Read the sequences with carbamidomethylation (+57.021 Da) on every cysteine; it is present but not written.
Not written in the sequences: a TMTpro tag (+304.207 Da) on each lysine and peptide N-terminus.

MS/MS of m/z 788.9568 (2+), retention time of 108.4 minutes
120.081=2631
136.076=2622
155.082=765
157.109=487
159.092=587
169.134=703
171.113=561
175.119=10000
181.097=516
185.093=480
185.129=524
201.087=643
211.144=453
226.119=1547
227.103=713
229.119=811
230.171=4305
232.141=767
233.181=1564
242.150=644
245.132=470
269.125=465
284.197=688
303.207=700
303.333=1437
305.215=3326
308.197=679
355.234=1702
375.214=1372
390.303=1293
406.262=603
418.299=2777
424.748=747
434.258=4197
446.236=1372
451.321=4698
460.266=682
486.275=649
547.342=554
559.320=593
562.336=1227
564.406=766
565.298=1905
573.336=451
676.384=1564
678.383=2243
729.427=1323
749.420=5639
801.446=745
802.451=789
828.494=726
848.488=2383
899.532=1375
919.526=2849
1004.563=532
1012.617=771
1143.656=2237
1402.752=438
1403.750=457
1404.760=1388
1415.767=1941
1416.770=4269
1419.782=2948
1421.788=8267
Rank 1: EMLAVAVLAAER
Confidence in the match: almost certain
Elemental formula: C63[13C]7H122N16[15N]2O20S
Calculated monoisotopic mass: 1575.8979 Da
Source protein: Golgi-resident adenosine 3',5'-bisphosphate 3'-phosphatase (Bpnt2, D4AD37)
Residues: 63-74
Organism: Rattus norvegicus
Precursor neutral mass: 1575.899 Da
Residues whose order the peaks leave open: A9-E11
Peak identities:
120.081=2631 = unknown
136.076=2622 = unknown
155.082=765 = unknown
157.109=487 = y(1)-H2O
159.092=587 = unknown
169.134=703 = unknown
171.113=561 = unknown
175.119=10000 = y(1)
181.097=516 = unknown
185.093=480 = unknown
185.129=524 = unknown
201.087=643 = unknown
211.144=453 = unknown
226.119=1547 = unknown
227.103=713 = unknown
229.119=811 = unknown
230.171=4305 = unknown
232.141=767 = unknown
233.181=1564 = unknown
242.150=644 = int(AVA)
245.132=470 = unknown
269.125=465 = unknown
284.197=688 = int(LAV)
303.207=700 = unknown
303.333=1437 = unknown
305.215=3326 = whole tag
308.197=679 = unknown
355.234=1702 = int(LAVA)
375.214=1372 = unknown
390.303=1293 = unknown
406.262=603 = a(1)
418.299=2777 = unknown
424.748=747 = unknown
434.258=4197 = b(1)
446.236=1372 = y(4)
451.321=4698 = unknown
460.266=682 = unknown
486.275=649 = unknown
547.342=554 = unknown
559.320=593 = y(5)
562.336=1227 = unknown
564.406=766 = unknown
565.298=1905 = b(2)
573.336=451 = unknown
676.384=1564 = unknown
678.383=2243 = b(3)
729.427=1323 = y(7)
749.420=5639 = b(4)
801.446=745 = unknown
802.451=789 = unknown
828.494=726 = y(8)
848.488=2383 = b(5)
899.532=1375 = y(9)
919.526=2849 = b(6)
1004.563=532 = unknown
1012.617=771 = y(10)
1143.656=2237 = y(11)
1402.752=438 = unknown
1403.750=457 = unknown
1404.760=1388 = unknown
1415.767=1941 = unknown
1416.770=4269 = unknown
1419.782=2948 = unknown
1421.788=8267 = unknown

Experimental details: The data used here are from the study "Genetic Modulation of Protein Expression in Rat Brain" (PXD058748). The sample material stems from Rattus norvegicus. Sample details: material: whole brain. The protease used was trypsin. Data were collected with HCD fragmentation on Orbitrap Fusion.